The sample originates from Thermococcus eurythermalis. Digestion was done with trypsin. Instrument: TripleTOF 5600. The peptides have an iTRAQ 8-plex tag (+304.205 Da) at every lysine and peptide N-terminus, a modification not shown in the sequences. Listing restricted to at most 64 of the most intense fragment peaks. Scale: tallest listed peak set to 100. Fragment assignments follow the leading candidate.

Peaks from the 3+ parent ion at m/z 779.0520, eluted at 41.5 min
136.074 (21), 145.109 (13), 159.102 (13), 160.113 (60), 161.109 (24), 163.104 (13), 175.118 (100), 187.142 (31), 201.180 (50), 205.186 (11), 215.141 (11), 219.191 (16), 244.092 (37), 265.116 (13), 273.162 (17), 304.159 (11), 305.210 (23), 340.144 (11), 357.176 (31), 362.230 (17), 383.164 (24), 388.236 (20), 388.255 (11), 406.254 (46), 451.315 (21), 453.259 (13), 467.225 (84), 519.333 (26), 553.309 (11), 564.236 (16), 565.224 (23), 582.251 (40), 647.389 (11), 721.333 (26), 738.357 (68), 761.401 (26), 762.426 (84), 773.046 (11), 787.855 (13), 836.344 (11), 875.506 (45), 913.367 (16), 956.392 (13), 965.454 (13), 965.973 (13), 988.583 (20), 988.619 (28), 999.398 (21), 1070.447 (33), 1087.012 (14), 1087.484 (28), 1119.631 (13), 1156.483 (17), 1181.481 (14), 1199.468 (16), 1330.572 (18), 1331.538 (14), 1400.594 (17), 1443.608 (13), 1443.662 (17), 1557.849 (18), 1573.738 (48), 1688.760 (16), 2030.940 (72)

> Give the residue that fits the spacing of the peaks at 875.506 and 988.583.
The residue matching the gap of 113.077 is leucine or isoleucine (L/I), residue mass 113.084.

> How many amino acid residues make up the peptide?
16 residues.

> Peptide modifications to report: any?
No reportable modification.

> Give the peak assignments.
y1 +R: 175.118
y2 +E: 304.159
y3 +Y: 467.225
y4 +D: 582.251
y5 +R: 738.357
y8 +AYD: 1087.484
y12: 1573.738
y13 +D: 1688.760
y15^2 +IQ: 965.454
b1 +T: 406.254
b4 +IQD: 762.426
b5 +L: 875.506
b6 +L: 988.583
b7 +M: 1119.631
y4-H2O: 564.236
y4-NH3: 565.224
y5-NH3: 721.333
y6-NH3: 836.344
y7-NH3: 999.398
y8-NH3: 1070.447
y11-NH3: 1443.608
prec-H2O^3: 773.046
int QD: 244.092
int IQD: 357.176
imm(Y): 136.074
intact tag: 305.210

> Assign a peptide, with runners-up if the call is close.
TIQDLLMEAYDRDYER (high, 99%)

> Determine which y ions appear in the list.
y1, y2, y3, y4, y5, y8, y12, y13 and y15.

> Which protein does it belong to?
Probable Brix domain-containing ribosomal biogenesis protein (TEU_06880, A0A097QUC8), residues 37 to 52.